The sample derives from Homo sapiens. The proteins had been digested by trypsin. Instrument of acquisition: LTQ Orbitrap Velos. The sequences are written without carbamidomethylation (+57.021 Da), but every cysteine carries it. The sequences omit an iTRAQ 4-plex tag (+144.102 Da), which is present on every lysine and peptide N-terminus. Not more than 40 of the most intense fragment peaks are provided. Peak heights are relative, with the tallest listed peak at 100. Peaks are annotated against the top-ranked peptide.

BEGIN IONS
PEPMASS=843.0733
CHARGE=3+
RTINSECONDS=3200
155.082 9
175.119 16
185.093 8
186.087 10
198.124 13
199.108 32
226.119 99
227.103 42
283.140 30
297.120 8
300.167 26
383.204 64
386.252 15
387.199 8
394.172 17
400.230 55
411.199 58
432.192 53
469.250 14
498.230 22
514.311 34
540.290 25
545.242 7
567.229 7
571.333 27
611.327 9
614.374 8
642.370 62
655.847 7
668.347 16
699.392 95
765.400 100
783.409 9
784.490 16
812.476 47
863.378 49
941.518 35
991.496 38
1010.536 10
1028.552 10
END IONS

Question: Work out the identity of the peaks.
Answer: 155.082 internal PG | 175.119 y1 | 185.093 internal SP | 186.087 internal QG | 198.124 internal PQ-CO | 199.108 internal PE-CO | 226.119 internal PQ | 227.103 internal PE | 283.140 internal PQG | 383.204 y3-NH3 | 386.252 b2 | 400.230 y3 | 411.199 internal PQGQ | 432.192 y8++ | 469.250 y4-H3PO4 | 514.311 b3 | 540.290 y5-H3PO4 | 545.242 y10++ | 567.229 y4 | 571.333 b4 | 611.327 y6-H3PO4 | 614.374 a5 | 642.370 b5 | 668.347 y7-H3PO4 | 699.392 b6 | 765.400 y8-H3PO4 | 812.476 b7 | 863.378 y8 | 941.518 b8 | 991.496 y10-H3PO4 | 1010.536 b9-H2O | 1028.552 b9

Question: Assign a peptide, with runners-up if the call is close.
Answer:
- LQQGAGLESPQGQPEPGAAS(ph)PQR [near certain, 99%]

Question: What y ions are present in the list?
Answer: y1, y3, y4, y8 and y10.

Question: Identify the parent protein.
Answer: Coiled-coil domain-containing protein 86 (CCDC86, Q9H6F5), residues 72 to 94.

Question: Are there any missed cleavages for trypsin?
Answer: Missed cleavages: none.